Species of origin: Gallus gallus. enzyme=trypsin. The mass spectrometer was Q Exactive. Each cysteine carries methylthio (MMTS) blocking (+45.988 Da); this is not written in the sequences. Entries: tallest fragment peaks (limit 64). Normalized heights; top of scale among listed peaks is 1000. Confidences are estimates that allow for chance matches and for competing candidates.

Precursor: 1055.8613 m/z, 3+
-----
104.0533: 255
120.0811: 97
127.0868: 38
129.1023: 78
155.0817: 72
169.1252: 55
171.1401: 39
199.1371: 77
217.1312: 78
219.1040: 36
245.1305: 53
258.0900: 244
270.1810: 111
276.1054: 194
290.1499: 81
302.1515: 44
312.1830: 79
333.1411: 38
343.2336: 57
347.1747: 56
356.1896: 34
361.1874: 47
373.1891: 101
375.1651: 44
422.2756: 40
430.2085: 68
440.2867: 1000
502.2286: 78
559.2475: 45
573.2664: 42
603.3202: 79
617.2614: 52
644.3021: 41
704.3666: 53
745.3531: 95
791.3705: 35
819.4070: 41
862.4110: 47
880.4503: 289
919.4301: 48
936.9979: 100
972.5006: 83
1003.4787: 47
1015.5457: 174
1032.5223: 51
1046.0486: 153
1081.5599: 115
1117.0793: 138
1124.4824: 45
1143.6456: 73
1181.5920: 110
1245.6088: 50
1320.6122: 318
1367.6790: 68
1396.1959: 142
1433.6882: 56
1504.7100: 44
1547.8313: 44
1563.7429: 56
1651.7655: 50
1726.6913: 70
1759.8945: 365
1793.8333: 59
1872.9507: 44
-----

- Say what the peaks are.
  343.2336 (y3) | 440.2867 (y4) | 1015.5457 (y9) | 1143.6456 (y10) | 1563.7429 (y14) | 1759.8945 (y16) | 880.4503 (y16(2+)) | 1872.9507 (y17) | 936.9979 (y17(2+)) | 972.5006 (y18(2+)) | 1046.0486 (y19(2+)) | 1081.5599 (y20(2+)) | 1117.0793 (y21(2+)) | 1181.5920 (y22(2+)) | 1245.6088 (y23(2+)) | 1367.6790 (y25(2+)) | 1396.1959 (y26(2+)) | 276.1054 (b3) | 375.1651 (b4) | 129.1023 (y1-H2O) | 422.2756 (y4-H2O) | 258.0900 (b3-H2O) | 347.1747 (a4) | 127.0868 (internal GP-CO) | 155.0817 (internal GP) | 290.1499 (internal AAF) | 302.1515 (internal GPF) | 361.1874 (internal AAFA) | 373.1891 (internal PFQ) | 430.2085 (internal GPFQ) | 502.2286 (internal PFQE) | 573.2664 (internal PFQEA) | 617.2614 (internal PVSSMD) | 644.3021 (internal PFQEAA) | 104.0533 (immonium M) | 120.0811 (immonium F)

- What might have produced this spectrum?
  GSMVGPFQEAAFALPVSSMDKPVYTDPPVK
Estimated probability: 0.99

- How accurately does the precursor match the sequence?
  Theoretical m/z 1055.8594; mass error +1.8 ppm.

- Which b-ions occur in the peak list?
  b3 and b4.

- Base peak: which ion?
  Ion y4 is the peak at m/z 440.2867: the last 4 residues (PPVK), charge 1+.